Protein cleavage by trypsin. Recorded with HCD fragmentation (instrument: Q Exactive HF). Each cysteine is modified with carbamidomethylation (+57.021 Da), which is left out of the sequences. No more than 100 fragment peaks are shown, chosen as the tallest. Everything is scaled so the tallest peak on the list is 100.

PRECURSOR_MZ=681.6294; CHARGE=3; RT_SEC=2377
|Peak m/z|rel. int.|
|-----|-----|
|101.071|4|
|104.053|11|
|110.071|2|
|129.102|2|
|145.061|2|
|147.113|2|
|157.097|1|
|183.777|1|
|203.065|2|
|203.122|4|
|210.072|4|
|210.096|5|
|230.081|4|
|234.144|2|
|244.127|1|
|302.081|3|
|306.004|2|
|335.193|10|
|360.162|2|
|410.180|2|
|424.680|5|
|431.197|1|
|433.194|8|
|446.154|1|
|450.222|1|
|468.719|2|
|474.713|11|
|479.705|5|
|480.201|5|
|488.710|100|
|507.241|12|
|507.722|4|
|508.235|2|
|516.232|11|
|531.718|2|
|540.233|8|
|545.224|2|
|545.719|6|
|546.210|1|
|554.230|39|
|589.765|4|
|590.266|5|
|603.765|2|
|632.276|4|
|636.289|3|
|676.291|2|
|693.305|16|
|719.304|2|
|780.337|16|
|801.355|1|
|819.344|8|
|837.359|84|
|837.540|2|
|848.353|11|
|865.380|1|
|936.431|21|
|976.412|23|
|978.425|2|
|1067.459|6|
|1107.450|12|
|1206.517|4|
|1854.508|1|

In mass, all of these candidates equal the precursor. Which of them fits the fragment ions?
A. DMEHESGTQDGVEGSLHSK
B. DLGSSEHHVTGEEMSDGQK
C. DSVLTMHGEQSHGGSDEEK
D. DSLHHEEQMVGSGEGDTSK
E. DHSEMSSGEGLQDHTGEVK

Option D: DSLHHEEQMVGSGEGDTSK. Matched b and y ion counts: 2 for A, 1 for B, 2 for C, 25 for D and 1 for E.

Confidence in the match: high, 99%
What each peak is: 147.113 y1, 234.144 y2, 335.193 y3, 450.222 y4, 507.241 y5, 636.289 y6, 693.305 y7, 780.337 y8, 837.359 y9, 936.431 y10, 468.719 y10^2, 1067.459 y11, 203.065 b2, 590.266 b5, 719.304 b6, 360.162 b6^2, 848.353 b7, 424.680 b7^2, 976.412 b8, 488.710 b8^2, 1107.450 b9, 554.230 b9^2, 1206.517 b10, 603.765 b10^2, 632.276 b11^2, 129.102 y1-H2O, 433.194 y4-NH3, 819.344 y9-H2O, 410.180 y9-H2O^2, 479.705 b8-H2O^2, 480.201 b8-NH3^2, 545.224 b9-H2O^2, 545.719 b9-NH3^2, 145.061 GS internal, 157.097 VG internal, 244.127 VGS internal, 101.071 imm. Q, 104.053 imm. M, 110.071 imm. H